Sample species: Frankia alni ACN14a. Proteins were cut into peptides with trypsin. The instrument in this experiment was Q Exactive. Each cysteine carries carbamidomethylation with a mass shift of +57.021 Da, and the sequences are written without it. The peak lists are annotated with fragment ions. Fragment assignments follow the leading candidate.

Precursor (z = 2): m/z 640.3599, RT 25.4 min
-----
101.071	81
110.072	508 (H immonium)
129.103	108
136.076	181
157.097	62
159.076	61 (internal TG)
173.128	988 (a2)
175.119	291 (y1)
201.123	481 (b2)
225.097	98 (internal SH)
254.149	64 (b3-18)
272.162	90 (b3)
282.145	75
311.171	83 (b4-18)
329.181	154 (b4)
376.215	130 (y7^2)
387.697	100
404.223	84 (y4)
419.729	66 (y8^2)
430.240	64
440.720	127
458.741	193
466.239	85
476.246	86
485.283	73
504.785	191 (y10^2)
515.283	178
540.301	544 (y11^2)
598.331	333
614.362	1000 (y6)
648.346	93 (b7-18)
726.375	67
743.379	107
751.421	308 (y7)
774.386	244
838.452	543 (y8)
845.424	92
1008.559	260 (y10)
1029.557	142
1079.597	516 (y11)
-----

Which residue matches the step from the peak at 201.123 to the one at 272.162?
Between the peaks lies a gap of 71.039, matching alanine (A), for which the residue mass is 71.037.

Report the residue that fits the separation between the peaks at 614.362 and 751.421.
The spacing comes out at 137.059. That corresponds to histidine (H), residue mass 137.059.

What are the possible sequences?
TVAGLSHPLTGAR
Posterior probability: 99%
Could also be: none in contention

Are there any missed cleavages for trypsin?
The peptide contains none.